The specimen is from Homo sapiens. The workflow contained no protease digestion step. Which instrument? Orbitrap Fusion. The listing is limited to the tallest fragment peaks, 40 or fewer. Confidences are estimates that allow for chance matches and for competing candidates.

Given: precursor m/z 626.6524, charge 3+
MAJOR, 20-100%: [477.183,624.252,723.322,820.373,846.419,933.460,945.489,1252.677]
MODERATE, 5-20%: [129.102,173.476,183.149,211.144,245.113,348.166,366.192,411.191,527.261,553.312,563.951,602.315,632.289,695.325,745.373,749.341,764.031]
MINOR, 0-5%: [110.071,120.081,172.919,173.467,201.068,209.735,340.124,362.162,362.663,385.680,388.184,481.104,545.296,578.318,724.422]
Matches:
1. DSHHFVPLVTLKDSGPE: high
Elemental formula: C84H128N22O27; Mass error: +1.8 ppm; From protein: Tumor necrosis factor alpha-induced protein 3 (TNFAIP3, P21580); Species: Homo sapiens; Observed mass: 1876.935 Da; Order taken from the database: D1-H3, K12-G15, P16-E17
Peak annotations: {"110.071": "imm(H)", "120.081": "imm(F)", "183.149": "internal PL-CO", "211.144": "internal PL", "245.113": "y2", "340.124": "b3", "362.162": "b6²⁺", "388.184": "internal KDSG", "477.183": "b4", "578.318": "y11²⁺", "624.252": "b5", "632.289": "y6", "695.325": "a6", "723.322": "b6", "745.373": "y7", "820.373": "b7", "846.419": "y8", "933.460": "b8", "945.489": "y9"}